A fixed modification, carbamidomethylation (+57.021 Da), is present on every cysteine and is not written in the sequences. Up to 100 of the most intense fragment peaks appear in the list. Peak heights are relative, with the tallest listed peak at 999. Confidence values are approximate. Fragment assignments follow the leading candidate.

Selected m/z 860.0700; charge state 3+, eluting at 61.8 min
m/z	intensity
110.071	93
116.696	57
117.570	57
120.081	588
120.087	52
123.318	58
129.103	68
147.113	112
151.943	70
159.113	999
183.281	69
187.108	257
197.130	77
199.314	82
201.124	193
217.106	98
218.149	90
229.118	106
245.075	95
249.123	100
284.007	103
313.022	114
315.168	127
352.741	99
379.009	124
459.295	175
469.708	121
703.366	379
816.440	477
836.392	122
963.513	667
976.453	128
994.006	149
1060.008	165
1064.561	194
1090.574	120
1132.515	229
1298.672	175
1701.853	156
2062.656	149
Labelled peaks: 147.113 is y1+ +K; 218.149 is y2+ +A; 459.295 is y4+ +LQ; 703.366 is y6+ +ED; 816.440 is y7+ +L; 963.513 is y8+ +F; 1064.561 is y9+ +T; 1298.672 is y11+ +SF; 1132.515 is y19++; 187.108 is b2+ +SV; 315.168 is b3+ +Q; 129.103 is y1-H2O+; 201.124 is y2-NH3+; 159.113 is a2+; 229.118 is internal DL; 245.075 is internal ED; 249.123 is internal FT; 110.071 is immonium H; 120.081 is immonium F
Proposed sequence: SVQMM(ox)TQSHSFSFTFLEDLQAK
Conf.: 0.60
Other possibilities: SVQM(ox)MTQSHSFSFTFLEDLQAK [0.30]
Protein: Serpin B13 (SERPINB13, Q9UIV8); Organism: Homo sapiens; Measured neutral mass: 2577.188 Da

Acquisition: The specimen is from Homo sapiens. The peptides come from proteins digested with trypsin. Method used for fragmentation: HCD.